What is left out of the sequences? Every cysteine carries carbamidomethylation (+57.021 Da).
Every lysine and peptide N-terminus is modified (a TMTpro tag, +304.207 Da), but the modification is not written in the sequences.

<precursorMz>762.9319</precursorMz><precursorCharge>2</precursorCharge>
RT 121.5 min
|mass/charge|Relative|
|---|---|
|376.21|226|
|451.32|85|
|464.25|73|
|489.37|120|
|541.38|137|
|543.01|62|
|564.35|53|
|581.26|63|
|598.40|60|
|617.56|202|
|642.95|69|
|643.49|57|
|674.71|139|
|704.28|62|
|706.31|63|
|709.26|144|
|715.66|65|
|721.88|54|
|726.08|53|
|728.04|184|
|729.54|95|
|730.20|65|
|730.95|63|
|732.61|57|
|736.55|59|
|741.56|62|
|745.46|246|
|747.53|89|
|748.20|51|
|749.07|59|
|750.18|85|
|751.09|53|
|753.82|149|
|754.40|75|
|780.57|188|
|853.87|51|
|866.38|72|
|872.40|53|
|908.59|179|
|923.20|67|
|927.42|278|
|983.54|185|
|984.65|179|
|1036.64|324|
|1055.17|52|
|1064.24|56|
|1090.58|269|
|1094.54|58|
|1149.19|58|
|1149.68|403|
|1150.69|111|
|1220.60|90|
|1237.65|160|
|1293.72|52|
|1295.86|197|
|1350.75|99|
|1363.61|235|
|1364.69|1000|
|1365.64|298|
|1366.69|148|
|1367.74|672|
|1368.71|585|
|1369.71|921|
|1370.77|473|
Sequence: ALQYFYFLR (very high, 99%)
Precursor mass error: +2.0 ppm; Explained intensity: 30%; Cleavages seen: 8 of 8; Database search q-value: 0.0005; Species: Mus musculus; Observed mass: 1523.849 Da; Termini: one end was not made by the enzyme; Residues whose order the peaks leave open: none
Fragment assignments: 598.40 = y4; 745.46 = y5; 908.59 = y6; 1036.64 = y7; 1149.68 = y8; 376.21 = b1; 489.37 = b2; 617.56 = b3; 780.57 = b4; 927.42 = b5; 1090.58 = b6; 1237.65 = b7; 1350.75 = b8; 581.26 = y4-17; 1220.60 = b7-17; 753.82 = parent-18^2; 1150.69 = y8 M+1

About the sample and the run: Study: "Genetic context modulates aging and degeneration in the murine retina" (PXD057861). The sample was sourced from Mus musculus. Sample details: material: retina; mixed conditions: nine mouse strains at 4, 12 and 18 months, both sexes, plus pooled carrier channel. The peptides come from proteins digested with trypsin. The mass spectrometer used was Orbitrap Eclipse, with CID as the fragmentation method. The fragment scans are low resolution (about ±0.5 m/z).